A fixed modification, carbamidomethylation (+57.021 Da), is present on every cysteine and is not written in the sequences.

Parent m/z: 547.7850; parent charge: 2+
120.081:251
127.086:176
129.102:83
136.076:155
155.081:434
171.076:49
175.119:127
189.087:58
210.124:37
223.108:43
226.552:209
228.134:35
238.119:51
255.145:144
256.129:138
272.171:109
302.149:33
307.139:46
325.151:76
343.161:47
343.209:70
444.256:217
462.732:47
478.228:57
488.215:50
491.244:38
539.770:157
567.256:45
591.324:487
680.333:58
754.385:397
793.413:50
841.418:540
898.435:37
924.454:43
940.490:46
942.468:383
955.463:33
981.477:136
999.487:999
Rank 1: GPFLLNYDR, high
Mods: none
Calculated mass: 1093.5556 Da
Matched intensity: 22%
Protein match: Fibronectin type-III domain-containing protein (CBS1_06750, A0ABX5QSF4)
Position in protein: 107-115
Species: Fervidobacterium changbaicum
Peaks accounted for:
120.081:251 "immonium F"
127.086:176 "a2"
129.102:83 "unassigned"
136.076:155 "immonium Y"
155.081:434 "b2"
171.076:49 "unassigned"
175.119:127 "y1"
189.087:58 "unassigned"
210.124:37 "unassigned"
223.108:43 "unassigned"
226.552:209 "unassigned"
228.134:35 "unassigned"
238.119:51 "unassigned"
255.145:144 "unassigned"
256.129:138 "unassigned"
272.171:109 "unassigned"
302.149:33 "b3"
307.139:46 "unassigned"
325.151:76 "unassigned"
343.161:47 "unassigned"
343.209:70 "unassigned"
444.256:217 "unassigned"
462.732:47 "unassigned"
478.228:57 "unassigned"
488.215:50 "unassigned"
491.244:38 "unassigned"
539.770:157 "unassigned"
567.256:45 "y4"
591.324:487 "unassigned"
680.333:58 "y5"
754.385:397 "unassigned"
793.413:50 "y6"
841.418:540 "unassigned"
898.435:37 "unassigned"
924.454:43 "unassigned"
940.490:46 "y7"
942.468:383 "unassigned"
955.463:33 "unassigned"
981.477:136 "unassigned"
999.487:999 "unassigned"

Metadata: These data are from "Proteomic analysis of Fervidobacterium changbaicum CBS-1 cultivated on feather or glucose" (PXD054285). The sample originates from Fervidobacterium changbaicum. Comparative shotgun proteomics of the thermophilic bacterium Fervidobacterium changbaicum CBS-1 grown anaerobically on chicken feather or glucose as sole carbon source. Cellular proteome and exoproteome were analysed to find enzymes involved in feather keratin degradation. Experimental condition: strain: CBS-1; genome: CP026721. enzyme=trypsin. Measured on Orbitrap Exploris 480.